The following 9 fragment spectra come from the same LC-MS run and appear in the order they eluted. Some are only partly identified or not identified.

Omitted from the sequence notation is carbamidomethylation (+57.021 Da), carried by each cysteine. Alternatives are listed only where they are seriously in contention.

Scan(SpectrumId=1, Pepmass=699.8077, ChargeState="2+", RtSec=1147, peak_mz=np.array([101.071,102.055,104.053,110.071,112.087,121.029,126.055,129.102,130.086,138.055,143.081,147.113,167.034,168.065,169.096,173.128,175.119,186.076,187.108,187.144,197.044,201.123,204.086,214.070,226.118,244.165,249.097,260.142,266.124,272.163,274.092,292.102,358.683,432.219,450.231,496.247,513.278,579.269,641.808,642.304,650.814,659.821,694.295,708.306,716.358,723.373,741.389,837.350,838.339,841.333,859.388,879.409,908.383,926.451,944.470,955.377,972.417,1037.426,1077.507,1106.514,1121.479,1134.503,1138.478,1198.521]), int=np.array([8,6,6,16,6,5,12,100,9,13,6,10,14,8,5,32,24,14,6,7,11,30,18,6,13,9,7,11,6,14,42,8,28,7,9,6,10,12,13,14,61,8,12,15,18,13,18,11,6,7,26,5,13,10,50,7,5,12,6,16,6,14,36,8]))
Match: TVAATNM[Oxidation]N[Deamidated]ETSSR
Certainty: 0.95
Interpreted peaks:
- y1, 175.119
- y4, 450.231
- y5, 579.269
- y6, 694.295
- y7, 841.333
- y8, 955.377
- b2, 201.123
- b3, 272.163
- y4-18, 432.219
- y11-64, 1134.503
- a2, 173.128
- a3, 244.165
- imm(E), 102.055
- imm(M), 104.053
- imm(R-17), 112.087

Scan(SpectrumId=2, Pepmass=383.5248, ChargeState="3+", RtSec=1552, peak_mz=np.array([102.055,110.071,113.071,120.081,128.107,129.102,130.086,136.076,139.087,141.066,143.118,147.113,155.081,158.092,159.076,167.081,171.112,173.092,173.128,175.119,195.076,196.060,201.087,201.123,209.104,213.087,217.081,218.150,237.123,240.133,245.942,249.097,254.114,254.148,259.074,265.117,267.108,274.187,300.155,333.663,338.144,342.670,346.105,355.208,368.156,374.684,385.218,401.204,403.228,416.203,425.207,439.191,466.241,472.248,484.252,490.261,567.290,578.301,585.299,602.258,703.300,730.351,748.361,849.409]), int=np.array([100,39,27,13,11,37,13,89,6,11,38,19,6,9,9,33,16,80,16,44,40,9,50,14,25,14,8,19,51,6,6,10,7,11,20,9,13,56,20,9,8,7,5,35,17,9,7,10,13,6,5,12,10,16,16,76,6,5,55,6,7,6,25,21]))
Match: no confident match

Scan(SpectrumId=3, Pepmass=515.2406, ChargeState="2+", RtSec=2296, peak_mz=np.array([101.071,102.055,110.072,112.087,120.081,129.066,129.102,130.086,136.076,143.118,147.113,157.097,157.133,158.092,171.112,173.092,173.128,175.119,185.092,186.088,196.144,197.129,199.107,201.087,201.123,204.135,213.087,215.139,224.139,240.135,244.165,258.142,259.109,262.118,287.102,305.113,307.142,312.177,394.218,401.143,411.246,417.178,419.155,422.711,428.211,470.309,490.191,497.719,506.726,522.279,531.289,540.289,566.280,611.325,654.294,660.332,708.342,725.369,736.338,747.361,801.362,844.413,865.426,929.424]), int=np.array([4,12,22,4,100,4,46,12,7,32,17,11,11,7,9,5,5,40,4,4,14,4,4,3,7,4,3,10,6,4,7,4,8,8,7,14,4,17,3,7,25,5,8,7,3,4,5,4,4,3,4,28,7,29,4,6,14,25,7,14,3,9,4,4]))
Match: [Formyl]-EFNAEVHR
Certainty: 0.85
Interpreted peaks:
- y1, 175.119
- y2, 312.177
- y3, 411.246
- y4, 540.289
- y5, 611.325
- y6, 725.369
- b2, 305.113
- b3, 419.155
- b4, 490.191
- y1-17, 158.092
- y3-17, 394.218
- y4-18, 522.279
- y6-17, 708.342
- y7-17(2+), 428.211
- b2-18, 287.102
- b3-18, 401.143
- parent-17(2+), 506.726
- int. AE-28, 173.092
- int. NA, 186.088
- int. AE, 201.087
- int. FN, 262.118
- imm(E), 102.055
- imm(H), 110.072
- imm(R-17), 112.087
- imm(F), 120.081

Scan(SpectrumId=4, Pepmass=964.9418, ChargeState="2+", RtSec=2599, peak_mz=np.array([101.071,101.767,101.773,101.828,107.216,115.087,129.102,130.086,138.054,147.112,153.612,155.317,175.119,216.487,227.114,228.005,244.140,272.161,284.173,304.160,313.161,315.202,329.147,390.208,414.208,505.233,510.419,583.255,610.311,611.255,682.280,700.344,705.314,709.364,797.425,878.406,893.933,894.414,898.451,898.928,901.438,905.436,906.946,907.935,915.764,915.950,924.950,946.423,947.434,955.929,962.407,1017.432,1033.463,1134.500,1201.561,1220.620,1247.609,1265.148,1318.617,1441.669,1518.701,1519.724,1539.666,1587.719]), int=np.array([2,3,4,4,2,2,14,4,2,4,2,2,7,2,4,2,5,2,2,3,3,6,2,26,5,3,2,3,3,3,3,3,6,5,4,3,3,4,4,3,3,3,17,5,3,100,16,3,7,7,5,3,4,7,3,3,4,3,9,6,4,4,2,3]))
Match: SRS[Phospho]TVALTAAGEAEDGTGR
Certainty: 0.90
Close rivals: SRST[Phospho]VALTAAGEAEDGTGR (confidence 0.05)
Interpreted peaks (top candidate):
- y1, 175.119
- y4, 390.208
- y5, 505.233
- y7, 705.314
- y10, 962.407
- y11, 1033.463
- y12, 1134.500
- y14, 1318.617
- b2, 244.140
- b5, 611.255
- b6, 682.280
- b15, 1539.666
- y15-18(2+), 700.344
- b2-17, 227.114
- b3-98, 313.161
- b4-98, 414.208
- b8-18, 878.406
- b15-98, 1441.669
- a5, 583.255
- parent-98(2+), 915.950
- parent-18(2+), 955.929
- int. TVA, 272.161
- int. AAGE, 329.147

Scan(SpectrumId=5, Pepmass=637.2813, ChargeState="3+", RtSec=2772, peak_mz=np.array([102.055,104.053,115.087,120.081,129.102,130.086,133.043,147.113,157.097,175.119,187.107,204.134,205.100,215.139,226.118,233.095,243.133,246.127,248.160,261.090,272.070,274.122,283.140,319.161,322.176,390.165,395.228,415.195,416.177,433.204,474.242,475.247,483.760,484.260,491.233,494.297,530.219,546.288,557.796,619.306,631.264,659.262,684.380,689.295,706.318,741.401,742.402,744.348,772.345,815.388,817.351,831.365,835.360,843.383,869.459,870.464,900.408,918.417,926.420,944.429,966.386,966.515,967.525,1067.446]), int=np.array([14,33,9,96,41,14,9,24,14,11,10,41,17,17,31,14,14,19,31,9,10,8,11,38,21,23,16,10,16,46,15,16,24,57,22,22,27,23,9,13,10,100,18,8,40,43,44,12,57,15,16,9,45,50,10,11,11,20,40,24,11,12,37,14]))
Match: EREDEIATMECINN[Deamidated]GK
Certainty: 0.99
Interpreted peaks:
- y1, 147.113
- y2, 204.134
- y3, 319.161
- y4, 433.204
- y5, 546.288
- y6, 706.318
- y7, 835.360
- y9, 1067.446
- b3, 415.195
- b4, 530.219
- b5, 659.262
- b6, 772.345
- b7, 843.383
- b8, 944.429
- y1-18, 129.102
- y1-17, 130.086
- y2-17, 187.107
- y4-17, 416.177
- y6-17, 689.295
- y7-18, 817.351
- b8-18, 926.420
- a1, 102.055
- a5, 631.264
- a6, 744.348
- a7, 815.388
- int. TM-28, 205.100
- int. EI-28, 215.139
- int. TM, 233.095
- int. EI, 243.133
- int. CI-28, 246.127
- int. ME, 261.090
- int. CI, 274.122
- imm(M), 104.053
- imm(C(cam)), 133.043

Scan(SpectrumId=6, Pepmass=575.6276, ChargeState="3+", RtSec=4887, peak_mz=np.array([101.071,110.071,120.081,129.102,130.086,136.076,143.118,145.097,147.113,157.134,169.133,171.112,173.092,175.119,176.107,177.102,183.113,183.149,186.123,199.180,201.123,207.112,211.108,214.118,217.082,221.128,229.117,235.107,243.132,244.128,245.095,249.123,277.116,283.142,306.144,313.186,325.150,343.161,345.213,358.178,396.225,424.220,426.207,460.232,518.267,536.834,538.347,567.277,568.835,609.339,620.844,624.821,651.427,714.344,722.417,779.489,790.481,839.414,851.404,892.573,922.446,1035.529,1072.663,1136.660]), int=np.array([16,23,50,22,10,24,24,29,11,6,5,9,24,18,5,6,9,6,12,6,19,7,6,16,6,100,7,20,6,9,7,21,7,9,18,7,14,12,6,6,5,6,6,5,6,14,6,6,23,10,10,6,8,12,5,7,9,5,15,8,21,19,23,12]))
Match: TFEVNVLAHFW[Dioxidation]TTK
Certainty: 0.85
Interpreted peaks:
- y1, 147.113
- y4, 567.277
- y5, 714.344
- y6, 851.404
- y6(2+), 426.207
- y7, 922.446
- y8, 1035.529
- y8(2+), 518.267
- y10(2+), 624.821
- b2, 249.123
- y1-18, 129.102
- y1-17, 130.086
- a2, 221.128
- int. VNV, 313.186
- int. EVN-18, 325.150
- int. EVN, 343.161
- imm(H), 110.071
- imm(F), 120.081

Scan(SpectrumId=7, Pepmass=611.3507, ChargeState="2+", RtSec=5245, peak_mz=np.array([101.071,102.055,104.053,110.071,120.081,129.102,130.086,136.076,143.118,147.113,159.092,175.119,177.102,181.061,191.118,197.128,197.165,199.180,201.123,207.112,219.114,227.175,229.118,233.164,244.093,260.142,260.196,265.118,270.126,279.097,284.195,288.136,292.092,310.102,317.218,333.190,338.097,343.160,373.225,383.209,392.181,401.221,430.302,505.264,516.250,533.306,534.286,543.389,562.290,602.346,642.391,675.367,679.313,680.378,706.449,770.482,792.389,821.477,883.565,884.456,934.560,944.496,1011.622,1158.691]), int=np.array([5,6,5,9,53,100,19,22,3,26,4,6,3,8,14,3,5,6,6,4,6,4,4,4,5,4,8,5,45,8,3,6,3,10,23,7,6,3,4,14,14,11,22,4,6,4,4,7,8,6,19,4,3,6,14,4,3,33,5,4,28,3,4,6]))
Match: [Formyl]-MKLDYILGLK
Certainty: 0.85
Interpreted peaks:
- y1, 147.113
- y2, 260.196
- y3, 317.218
- y4, 430.302
- y5, 543.389
- y6, 706.449
- y7, 821.477
- y8, 934.560
- b2, 288.136
- b3, 401.221
- b4, 516.250
- b5, 679.313
- b6, 792.389
- y1-18, 129.102
- y1-17, 130.086
- b2-18, 270.126
- b3-18, 383.209
- b8-18, 944.496
- a2, 260.142
- a3, 373.225
- parent-18(2+), 602.346
- int. IL-28, 199.180
- int. LD-28, 201.123
- int. IL, 227.175
- int. LD, 229.118
- int. DY, 279.097
- int. ILG, 284.195
- int. LDY, 392.181
- int. LDYI, 505.264
- imm(M), 104.053
- imm(Y), 136.076

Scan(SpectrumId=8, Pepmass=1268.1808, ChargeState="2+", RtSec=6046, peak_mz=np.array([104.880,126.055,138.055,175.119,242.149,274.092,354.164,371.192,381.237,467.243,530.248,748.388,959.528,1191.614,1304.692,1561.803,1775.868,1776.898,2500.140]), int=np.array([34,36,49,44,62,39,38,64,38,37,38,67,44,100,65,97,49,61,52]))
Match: QIELQFTIGEAITSAAIGTSSVAAR with an M+1 precursor
Certainty: 0.90
Interpreted peaks:
- y1, 175.119
- y8, 748.388
- y13, 1191.614
- y14, 1304.692
- y17, 1561.803
- b2, 242.149
- b3, 371.192
- b3-17, 354.164
- b4-17, 467.243

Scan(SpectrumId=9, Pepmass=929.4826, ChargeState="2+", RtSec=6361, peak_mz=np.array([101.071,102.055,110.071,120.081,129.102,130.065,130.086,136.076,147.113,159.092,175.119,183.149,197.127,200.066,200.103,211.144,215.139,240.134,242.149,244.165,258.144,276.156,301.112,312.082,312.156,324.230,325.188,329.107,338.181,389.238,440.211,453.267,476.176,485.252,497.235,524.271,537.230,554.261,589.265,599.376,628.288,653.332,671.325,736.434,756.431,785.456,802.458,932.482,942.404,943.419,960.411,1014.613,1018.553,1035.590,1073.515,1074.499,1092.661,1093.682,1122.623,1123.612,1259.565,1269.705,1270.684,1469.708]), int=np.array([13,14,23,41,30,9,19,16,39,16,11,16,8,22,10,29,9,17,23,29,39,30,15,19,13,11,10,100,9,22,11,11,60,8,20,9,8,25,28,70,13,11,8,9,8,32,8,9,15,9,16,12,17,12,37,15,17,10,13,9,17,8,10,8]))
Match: [Formyl]-GNEFLFSHLWPLIEK
Certainty: 0.90
Interpreted peaks:
- y1, 147.113
- y2, 276.156
- y3, 389.238
- y5, 599.376
- y6, 785.456
- y8, 1035.590
- y9, 1122.623
- y10, 1269.705
- b2, 200.066
- b3, 329.107
- b4, 476.176
- b5, 589.265
- b8, 960.411
- b9, 1073.515
- b10, 1259.565
- b12, 1469.708
- y1-18, 129.102
- y1-17, 130.086
- y2-18, 258.144
- y8-17, 1018.553
- y12-18(2+), 756.431
- b3-17, 312.082
- b8-18, 942.404
- a3, 301.112
- int. PL-28, 183.149
- int. PL, 211.144
- int. PLI, 324.230
- int. SHL, 338.181
- int. PLIE, 453.267
- int. LFSH, 485.252
- imm(E), 102.055
- imm(H), 110.071
- imm(F), 120.081
- imm(W), 159.092

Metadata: Sample organism: Homo sapiens. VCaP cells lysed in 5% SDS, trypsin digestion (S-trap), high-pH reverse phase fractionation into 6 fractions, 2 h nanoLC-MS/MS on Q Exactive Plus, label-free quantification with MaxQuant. Recorded for this sample: strain: VCaP; material: prostate cancer cell line. The proteins underwent trypsin digestion. Recorded with HCD fragmentation (instrument: Q Exactive Plus).